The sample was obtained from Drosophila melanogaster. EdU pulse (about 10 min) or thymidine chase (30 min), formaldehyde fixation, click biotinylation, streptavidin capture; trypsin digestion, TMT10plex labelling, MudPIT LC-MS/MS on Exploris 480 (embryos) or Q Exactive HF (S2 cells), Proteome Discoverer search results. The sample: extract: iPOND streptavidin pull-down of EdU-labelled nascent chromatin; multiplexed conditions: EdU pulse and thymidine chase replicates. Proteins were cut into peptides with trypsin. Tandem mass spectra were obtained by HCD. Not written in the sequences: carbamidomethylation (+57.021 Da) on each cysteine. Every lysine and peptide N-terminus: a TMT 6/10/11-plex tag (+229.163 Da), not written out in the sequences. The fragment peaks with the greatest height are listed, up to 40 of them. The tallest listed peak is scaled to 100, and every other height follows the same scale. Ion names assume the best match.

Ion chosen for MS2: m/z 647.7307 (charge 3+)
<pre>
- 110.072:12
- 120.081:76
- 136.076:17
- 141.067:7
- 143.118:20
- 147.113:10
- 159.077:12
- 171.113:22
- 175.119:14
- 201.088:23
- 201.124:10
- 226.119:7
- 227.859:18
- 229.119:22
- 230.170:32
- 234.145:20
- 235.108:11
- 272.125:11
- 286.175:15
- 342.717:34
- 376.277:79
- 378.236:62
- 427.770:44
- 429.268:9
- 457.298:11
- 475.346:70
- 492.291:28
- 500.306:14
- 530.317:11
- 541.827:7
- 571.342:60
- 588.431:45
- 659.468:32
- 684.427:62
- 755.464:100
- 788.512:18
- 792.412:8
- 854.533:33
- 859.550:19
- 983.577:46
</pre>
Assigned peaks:
- 143.118: int(AV-CO)
- 171.113: int(AV)
- 201.088: int(AE)
- 201.124: int(VE-CO)
- 229.119: int(VE)
- 230.170: whole tag
- 272.125: int(AEA)
- 376.277: y1
- 429.268: b2
- 475.346: y2
- 500.306: b3
- 571.342: b4
- 588.431: y3
- 659.468: y4
- 684.427: b5
- 755.464: b6
- 788.512: y5
- 854.533: b7
- 859.550: y6
- 983.577: b8
Possible identities:
1. AQAAIAVEVAEALVK | 0.99
Modifications: only the fixed ones; Chemical formula: C82[13C]8H155N19[15N]2O25; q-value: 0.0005; Species: Drosophila melanogaster; Neutral mass: 1940.170 Da; Stretches of unproven order: A1-Q2